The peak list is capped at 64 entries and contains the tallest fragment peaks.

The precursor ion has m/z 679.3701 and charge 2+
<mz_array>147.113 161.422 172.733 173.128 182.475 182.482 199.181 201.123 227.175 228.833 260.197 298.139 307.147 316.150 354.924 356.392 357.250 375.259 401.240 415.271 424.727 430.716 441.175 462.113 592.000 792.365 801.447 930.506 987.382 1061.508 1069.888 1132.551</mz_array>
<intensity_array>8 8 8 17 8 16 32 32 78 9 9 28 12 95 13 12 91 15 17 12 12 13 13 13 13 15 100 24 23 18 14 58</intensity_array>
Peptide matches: {"LSDLQTQSQPLK": "99%"}
Modified residues: none
Theoretical neutral mass: 1356.7249 Da
Share of listed intensity explained: 45%
Bond coverage: 6 of 11
Source protein: Cyclin-dependent kinase-like 5 (Cdkl5, Q3UTQ8)
Precursor neutral mass: 1356.726 Da
Labelled peaks: y(1) (147.113), a(2) (173.128), b(2) (201.123), y(2) (260.197), b(3)-H2O (298.139), b(3) (316.150), y(3) (357.250), y(7) (801.447)

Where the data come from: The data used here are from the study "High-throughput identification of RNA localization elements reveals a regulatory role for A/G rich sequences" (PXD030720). Sample source (organism): Mus musculus. Sample details: material: RNA pull-down eluate from differentiated neuronal cell lysate; extract: desthiobiotinylated RNA affinity purification. Cleavage enzyme: trypsin. Which instrument? Q Exactive HF. Fragment m/z values are singly charged equivalents where a charge could be assigned, and as recorded otherwise.